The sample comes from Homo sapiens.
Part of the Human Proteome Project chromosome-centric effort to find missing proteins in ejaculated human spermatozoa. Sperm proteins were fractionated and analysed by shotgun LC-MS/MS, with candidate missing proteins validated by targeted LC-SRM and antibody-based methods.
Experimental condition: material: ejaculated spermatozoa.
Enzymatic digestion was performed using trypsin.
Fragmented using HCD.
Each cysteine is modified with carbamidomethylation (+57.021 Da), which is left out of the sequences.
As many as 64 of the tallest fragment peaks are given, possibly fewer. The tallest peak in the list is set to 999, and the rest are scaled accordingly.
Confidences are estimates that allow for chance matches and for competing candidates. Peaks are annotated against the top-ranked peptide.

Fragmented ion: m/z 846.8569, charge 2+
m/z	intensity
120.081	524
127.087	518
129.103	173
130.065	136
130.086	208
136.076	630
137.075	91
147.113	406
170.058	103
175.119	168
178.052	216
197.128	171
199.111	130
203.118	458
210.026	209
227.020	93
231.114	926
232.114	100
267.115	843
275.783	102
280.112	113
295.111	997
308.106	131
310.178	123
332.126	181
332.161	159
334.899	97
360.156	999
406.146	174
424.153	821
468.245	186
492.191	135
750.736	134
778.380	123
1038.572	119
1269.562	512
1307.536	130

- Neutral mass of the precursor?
  Taking the proton mass 1.00728 off the m/z and then multiplying by 2 gives 1691.699 Da.

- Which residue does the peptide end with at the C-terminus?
  It is lysine (K).

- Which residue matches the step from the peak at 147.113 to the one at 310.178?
  The spacing comes out at 163.065. That corresponds to tyrosine (Y), residue mass 163.063.

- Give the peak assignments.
  147.11: y1
310.18: y2
468.25: y4
778.38: y6
1269.56: y10
295.11: b2
424.15: b3
129.10: y1-H2O
130.09: y1-NH3
231.11: b2-CH4SO
360.16: b3-CH4SO
406.15: b3-H2O
267.12: a2
280.11: internal-FC-CO
308.11: internal-FC
332.16: internal-PSF
492.19: internal-PSFC
120.08: imm(F)
136.08: imm(Y)

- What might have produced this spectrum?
  M(ox)FEPSFCFYTGYK - 0.99